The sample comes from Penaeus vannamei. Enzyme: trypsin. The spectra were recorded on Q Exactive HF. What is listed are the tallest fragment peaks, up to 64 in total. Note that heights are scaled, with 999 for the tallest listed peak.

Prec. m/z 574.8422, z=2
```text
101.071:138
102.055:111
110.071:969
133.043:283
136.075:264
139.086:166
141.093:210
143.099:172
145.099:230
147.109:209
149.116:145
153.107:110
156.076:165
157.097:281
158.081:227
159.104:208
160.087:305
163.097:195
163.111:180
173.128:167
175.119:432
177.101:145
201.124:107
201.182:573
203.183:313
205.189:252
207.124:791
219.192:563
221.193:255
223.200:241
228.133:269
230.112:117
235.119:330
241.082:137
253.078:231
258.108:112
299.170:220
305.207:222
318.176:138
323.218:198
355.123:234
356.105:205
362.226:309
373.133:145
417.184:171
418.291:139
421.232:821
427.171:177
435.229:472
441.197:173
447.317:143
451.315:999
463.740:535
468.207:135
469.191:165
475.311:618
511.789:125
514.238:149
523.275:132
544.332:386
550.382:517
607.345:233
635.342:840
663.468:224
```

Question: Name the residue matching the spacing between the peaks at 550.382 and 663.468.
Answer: Observed 113.086, residue mass 113.084, matched to leucine or isoleucine (L/I).

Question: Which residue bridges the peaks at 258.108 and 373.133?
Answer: That is a gap of 115.025, so it matches aspartate (D) (residue mass 115.027).

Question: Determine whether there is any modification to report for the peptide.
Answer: Yes, the peptide is modified: an iTRAQ 8-plex tag on K7.

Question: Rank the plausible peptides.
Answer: QEDLLVK[iTRAQ8plex]
Est. probability: 98%
Other candidates: none found

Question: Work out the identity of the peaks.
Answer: 451.32 y1 | 550.38 y2 | 663.47 y3 | 258.11 b2 | 373.13 b3 | 241.08 b2-NH3 | 355.12 b3-H2O | 356.11 b3-NH3 | 468.21 b4-H2O | 469.19 b4-NH3 | 101.07 a1 | 230.11 a2 | 102.06 Imm-E

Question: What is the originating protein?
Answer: JHE-like carboxylesterase 1 (C7M84_007118, A0A3R7QQ39), residues 359 to 365.